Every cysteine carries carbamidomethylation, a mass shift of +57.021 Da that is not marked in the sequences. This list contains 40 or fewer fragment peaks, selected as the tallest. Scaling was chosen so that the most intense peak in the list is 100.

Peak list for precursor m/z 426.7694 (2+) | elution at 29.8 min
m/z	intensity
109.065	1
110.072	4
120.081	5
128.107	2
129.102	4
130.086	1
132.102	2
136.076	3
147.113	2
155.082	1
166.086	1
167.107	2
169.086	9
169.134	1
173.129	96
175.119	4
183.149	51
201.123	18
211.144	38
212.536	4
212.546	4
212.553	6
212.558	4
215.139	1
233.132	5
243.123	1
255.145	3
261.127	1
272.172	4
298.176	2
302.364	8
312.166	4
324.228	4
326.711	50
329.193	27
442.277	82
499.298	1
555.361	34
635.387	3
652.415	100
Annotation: 652.42 -> y6 | 173.13 -> a2 | 442.28 -> y4 | 183.15 -> internal LP-28 | 326.71 -> y6^2 | 211.14 -> internal LP | 555.36 -> y5 | 329.19 -> y3 | 201.12 -> b2 | 175.12 -> y1 | 312.17 -> y3-17 | 272.17 -> y2 | 324.23 -> internal LPL | 635.39 -> y6-17 | 255.15 -> y2-17 | 298.18 -> b3 | 155.08 -> internal GP
Call: SLPLIGPR (0.99)
Modifications: none
Chemical formula: C39H69N11O10
Calculated mass: 851.5229 Da
Explained intensity: 88%
Cleavage: one end was not made by the enzyme

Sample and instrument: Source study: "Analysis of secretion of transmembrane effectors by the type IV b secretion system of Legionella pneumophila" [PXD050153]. Sample origin: Legionella pneumophila. Enzyme: trypsin. Note that the data were acquired on Q Exactive with HCD fragmentation.